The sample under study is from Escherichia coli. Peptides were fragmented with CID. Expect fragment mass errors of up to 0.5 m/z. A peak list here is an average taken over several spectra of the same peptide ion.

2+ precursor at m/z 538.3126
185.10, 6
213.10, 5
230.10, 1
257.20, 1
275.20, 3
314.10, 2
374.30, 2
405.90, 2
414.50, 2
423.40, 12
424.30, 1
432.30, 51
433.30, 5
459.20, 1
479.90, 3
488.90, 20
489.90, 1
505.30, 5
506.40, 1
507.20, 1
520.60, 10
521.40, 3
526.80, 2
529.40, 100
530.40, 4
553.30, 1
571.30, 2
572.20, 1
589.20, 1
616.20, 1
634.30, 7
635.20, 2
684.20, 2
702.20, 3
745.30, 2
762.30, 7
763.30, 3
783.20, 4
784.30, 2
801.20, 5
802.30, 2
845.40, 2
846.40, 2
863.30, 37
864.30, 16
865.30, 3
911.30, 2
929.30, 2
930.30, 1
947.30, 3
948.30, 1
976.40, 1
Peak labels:
* 275.20 = y2+ +KK
* 505.30 = y4+ +MV
* 634.30 = y5+ +E
* 762.30 = y6+ +Q
* 863.30 = y7+ +T
* 432.30 = y7++
* 488.90 = y8++ +L
* 213.10 = b2+ +VL
* 702.20 = b6+
* 801.20 = b7+ +V
* 423.40 = y7-H2O++
* 783.20 = b7-H2O+
* 185.10 = a2+
* 529.40 = precursor-H2O++
* 506.40 = y4+ M+1
* 635.20 = y5+ M+1
* 763.30 = y6+ M+1
* 802.30 = b7+ M+1
* 864.30 = y7+ M+1
Sequence: VLTQEMVKK - firm, 99%
Mods: none
Calculated mass: 1074.6107 Da